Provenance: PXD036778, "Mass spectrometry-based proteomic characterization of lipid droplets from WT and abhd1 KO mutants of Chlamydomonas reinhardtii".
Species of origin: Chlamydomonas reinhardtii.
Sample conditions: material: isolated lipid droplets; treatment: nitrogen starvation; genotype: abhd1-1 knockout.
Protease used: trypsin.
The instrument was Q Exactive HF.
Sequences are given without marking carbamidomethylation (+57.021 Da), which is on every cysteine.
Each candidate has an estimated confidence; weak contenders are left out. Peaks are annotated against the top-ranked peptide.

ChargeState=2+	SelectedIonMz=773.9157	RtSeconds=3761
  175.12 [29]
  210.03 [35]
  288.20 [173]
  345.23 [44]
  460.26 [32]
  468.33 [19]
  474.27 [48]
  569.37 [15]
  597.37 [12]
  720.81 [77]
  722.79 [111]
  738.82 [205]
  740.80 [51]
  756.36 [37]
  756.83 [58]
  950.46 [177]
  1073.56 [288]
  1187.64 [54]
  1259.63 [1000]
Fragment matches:
- 175.12: y1
- 288.20: y2
- 474.27: y4
- 950.46: y8
- 468.33: b4
- 597.37: b5
- 1073.56: b9
- 1259.63: b11
Best candidate: LVVREPYTDADLR, probability 90%
Chemical formula: C68H111N19O22; Calculated monoisotopic mass: 1545.8151 Da; Error: +1.1 ppm; Cleavages seen: 5 of 12; Source protein: Uncharacterized protein (CHLRE_08g375350v5, A0A2K3DHN3); Position in protein: 65-77; Order not fixed by the main ion series: L1-R4, P6-D9, A10-D11